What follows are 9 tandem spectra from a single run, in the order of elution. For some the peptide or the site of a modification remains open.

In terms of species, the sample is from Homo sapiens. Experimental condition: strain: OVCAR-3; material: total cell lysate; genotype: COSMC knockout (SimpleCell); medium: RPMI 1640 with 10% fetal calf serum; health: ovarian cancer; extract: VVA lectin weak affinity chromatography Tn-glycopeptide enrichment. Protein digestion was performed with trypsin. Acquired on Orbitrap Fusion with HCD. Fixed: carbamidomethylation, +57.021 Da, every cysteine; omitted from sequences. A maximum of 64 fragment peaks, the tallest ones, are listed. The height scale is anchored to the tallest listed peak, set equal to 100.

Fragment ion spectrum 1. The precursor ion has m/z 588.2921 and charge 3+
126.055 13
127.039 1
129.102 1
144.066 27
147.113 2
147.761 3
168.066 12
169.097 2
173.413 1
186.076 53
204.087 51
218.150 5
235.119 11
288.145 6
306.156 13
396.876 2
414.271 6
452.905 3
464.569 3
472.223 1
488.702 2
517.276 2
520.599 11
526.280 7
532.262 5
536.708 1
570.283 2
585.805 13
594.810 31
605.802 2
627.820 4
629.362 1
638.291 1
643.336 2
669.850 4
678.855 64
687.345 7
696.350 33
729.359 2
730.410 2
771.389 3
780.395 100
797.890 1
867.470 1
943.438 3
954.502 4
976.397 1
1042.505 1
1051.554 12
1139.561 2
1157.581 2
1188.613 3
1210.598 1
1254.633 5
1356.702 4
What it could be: unknown

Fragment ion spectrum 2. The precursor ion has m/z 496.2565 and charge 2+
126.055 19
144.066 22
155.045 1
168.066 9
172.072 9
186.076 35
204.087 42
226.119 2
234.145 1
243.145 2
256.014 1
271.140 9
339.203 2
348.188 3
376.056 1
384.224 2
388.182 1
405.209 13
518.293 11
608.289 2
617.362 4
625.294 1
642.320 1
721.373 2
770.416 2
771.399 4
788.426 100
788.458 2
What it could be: none found

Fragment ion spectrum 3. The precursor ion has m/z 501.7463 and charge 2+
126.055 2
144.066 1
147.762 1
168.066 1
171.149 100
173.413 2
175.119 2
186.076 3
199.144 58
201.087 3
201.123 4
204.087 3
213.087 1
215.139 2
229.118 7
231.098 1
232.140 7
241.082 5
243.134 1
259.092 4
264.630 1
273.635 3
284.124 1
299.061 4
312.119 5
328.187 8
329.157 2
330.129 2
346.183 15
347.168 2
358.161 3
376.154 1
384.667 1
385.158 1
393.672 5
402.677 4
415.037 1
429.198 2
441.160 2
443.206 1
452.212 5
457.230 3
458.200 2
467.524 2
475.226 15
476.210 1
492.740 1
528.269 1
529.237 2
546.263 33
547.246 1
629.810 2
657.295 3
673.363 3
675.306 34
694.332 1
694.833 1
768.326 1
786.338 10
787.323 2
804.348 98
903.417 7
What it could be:
* VVEEAENGR 99%
Elemental formula: C40H67N13O17 | Precursor mass error: +0.3 ppm | Share of listed intensity explained: 91% | Bond coverage: 8 of 8 | Specificity: one end was not made by the enzyme
Peak identities:
- y(1), 175.119
- y(2), 232.140
- y(3), 346.183
- y(4), 475.226
- y(5), 546.263
- y(5)^2, 273.635
- y(6), 675.306
- y(7), 804.348
- y(7)^2, 402.677
- y(8), 903.417
- y(8)^2, 452.212
- b(2), 199.144
- b(3), 328.187
- b(4), 457.230
- b(5), 528.269
- y(3)-NH3, 329.157
- y(4)-NH3, 458.200
- y(5)-NH3, 529.237
- y(5)-H2O^2, 264.630
- y(6)-H2O, 657.295
- y(7)-H2O, 786.338
- y(7)-NH3, 787.323
- y(7)-H2O^2, 393.672
- y(8)-H2O^2, 443.206
- a(2), 171.149
- precursor-H2O^2, 492.740
- internal-EA, 201.087
- internal-VE-CO, 201.123
- internal-VE, 229.118
- internal-EE-CO, 231.098
- internal-EE-H2O, 241.082
- internal-EE, 259.092
- internal-EEA-H2O, 312.119
- internal-EEA, 330.129
- internal-VEE, 358.161
- internal-VEEA, 429.198

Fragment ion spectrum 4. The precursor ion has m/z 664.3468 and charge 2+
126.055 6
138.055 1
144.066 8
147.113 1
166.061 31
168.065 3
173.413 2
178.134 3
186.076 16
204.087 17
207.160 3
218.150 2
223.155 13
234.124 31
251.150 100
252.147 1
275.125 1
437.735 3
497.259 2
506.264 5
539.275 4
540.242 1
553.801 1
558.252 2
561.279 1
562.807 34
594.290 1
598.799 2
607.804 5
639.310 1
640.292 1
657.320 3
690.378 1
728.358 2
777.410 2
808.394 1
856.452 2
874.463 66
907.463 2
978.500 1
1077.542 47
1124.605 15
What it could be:
* IHPS(hexnac)SNTAVAK 30%
Peak identities:
- y(1), 147.113
- y(2), 218.150
- y(7), 690.378
- y(9), 1077.542
- y(9)^2, 539.275
- y(10)^2, 607.804
- b(2), 251.150
- y(10)-H2O^2, 598.799
- a(2), 223.155

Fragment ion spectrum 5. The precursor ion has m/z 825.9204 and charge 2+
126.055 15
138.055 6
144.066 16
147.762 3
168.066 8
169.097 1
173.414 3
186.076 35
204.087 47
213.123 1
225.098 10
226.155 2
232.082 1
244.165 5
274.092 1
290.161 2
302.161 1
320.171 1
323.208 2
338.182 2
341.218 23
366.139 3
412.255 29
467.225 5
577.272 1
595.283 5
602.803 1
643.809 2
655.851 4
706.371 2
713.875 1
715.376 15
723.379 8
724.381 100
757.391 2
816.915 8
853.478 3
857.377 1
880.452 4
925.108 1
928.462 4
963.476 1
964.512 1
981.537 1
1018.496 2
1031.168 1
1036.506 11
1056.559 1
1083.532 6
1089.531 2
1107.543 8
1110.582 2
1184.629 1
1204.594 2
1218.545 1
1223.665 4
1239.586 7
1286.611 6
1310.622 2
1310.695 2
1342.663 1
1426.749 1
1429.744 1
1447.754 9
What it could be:
* HSLEQKPT(hexnac)DAPPK 85%
Elemental formula: C71H115N19O26 | Precursor mass error: +0.1 ppm | Share of listed intensity explained: 26% | Bond coverage: 9 of 12
Peak identities:
- y(2), 244.165
- y(3), 341.218
- y(4), 412.255
- y(7), 928.462
- y(8), 1056.559
- y(11), 1426.749
- y(11)^2, 713.875
- y(12)^2, 757.391
- b(2), 225.098
- b(3), 338.182
- b(4), 467.225
- b(5), 595.283
- b(6), 723.379
- b(9), 1239.586
- b(10), 1310.622
- y(2)-H2O, 226.155
- y(3)-H2O, 323.208
- b(3)-H2O, 320.171
- b(5)-H2O, 577.272
- precursor-H2O^2, 816.915

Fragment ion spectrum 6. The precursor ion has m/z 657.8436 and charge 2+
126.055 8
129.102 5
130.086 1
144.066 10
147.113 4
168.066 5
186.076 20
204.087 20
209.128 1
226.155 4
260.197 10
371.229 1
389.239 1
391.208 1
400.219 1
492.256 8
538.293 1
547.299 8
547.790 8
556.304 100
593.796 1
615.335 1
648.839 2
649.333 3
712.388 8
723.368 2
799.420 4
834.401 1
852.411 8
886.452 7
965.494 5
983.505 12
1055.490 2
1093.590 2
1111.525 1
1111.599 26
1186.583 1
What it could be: none found

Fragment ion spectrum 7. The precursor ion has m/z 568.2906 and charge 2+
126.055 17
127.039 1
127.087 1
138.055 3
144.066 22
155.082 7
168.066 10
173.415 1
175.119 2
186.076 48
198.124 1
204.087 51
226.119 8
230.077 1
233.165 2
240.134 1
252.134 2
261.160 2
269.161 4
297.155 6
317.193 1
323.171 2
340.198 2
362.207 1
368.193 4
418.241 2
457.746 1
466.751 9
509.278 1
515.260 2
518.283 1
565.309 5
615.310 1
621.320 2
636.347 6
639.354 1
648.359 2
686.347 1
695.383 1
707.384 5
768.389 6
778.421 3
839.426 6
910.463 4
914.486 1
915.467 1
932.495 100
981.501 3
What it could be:
* GPAAAFT(hexnac)AAR 40%
Peak identities:
- y(1), 175.119
- y(3), 317.193
- y(4), 621.320
- y(5), 768.389
- y(6), 839.426
- y(7), 910.463
- y(8), 981.501
- b(2), 155.082
- b(3), 226.119
- b(4), 297.155
- b(5), 368.193
- b(6), 515.260
- a(2), 127.087
- a(3), 198.124
- a(4), 269.161
- a(5), 340.198

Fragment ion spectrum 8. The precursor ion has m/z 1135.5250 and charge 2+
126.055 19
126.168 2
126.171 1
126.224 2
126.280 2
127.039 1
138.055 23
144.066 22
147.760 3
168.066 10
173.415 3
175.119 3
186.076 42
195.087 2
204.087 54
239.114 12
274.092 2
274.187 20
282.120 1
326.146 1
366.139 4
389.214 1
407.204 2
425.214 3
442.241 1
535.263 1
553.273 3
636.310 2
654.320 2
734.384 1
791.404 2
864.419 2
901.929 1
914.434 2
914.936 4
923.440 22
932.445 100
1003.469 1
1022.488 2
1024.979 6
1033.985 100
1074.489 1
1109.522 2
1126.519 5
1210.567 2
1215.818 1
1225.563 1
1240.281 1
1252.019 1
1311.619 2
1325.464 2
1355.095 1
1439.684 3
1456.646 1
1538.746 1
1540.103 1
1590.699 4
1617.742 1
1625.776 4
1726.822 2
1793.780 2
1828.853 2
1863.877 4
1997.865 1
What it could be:
* HTSVQTT(hexnac)S(hexnac)SGSGPFTDVR 10%
* HTSVQTT(hexnac)SSGS(hexnac)GPFTDVR 10%
* HTSVQTT(hexnac)SS(hexnac)GSGPFTDVR 5%
* HTSVQTTS(hexnac)SGS(hexnac)GPFTDVR 5%
Positional isomers that this scan does not fully resolve.
Peak identities (first sequence):
- y(1), 175.119
- y(2), 274.187
- y(3), 389.214
- y(6), 734.384
- y(7), 791.404
- y(10), 1022.488
- b(2), 239.114
- b(3), 326.146
- b(4), 425.214
- b(5), 553.273
- b(6), 654.320
- b(4)-H2O, 407.204
- b(5)-H2O, 535.263
- b(6)-H2O, 636.310
- precursor-H2O^2, 1126.519

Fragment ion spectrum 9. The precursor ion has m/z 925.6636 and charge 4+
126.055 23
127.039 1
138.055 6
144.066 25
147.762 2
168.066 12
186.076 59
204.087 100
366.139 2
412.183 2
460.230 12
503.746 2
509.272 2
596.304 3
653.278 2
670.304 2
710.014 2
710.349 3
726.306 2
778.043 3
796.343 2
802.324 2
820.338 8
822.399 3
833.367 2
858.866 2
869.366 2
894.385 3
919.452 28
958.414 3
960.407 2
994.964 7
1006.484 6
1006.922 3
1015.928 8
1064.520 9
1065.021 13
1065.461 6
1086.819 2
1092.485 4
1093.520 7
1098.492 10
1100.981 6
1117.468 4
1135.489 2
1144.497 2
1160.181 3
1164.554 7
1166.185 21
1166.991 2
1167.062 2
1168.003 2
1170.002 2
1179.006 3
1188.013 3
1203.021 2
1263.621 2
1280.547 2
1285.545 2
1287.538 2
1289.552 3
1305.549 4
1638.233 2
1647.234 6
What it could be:
* EFHHGPDPTDTAPGEQAQDVAS(hexnac)S(hexnac)PPESSFQK 40%
Peak identities:
- y(4), 509.272
- y(5), 596.304
- y(7), 822.399
- y(8), 919.452
- y(8)^2, 460.230
- b(7), 820.338
- b(12), 1305.549
- b(12)^2, 653.278
- b(16)^2, 858.866
- b(17)^2, 894.385
- b(18)^2, 958.414
- b(19)^2, 1015.928
- b(20)^2, 1065.461
- b(21)^2, 1100.981
- b(7)-H2O, 802.324
- b(12)-H2O, 1287.538
- b(19)-H2O^2, 1006.922
- internal-PGEQ, 412.183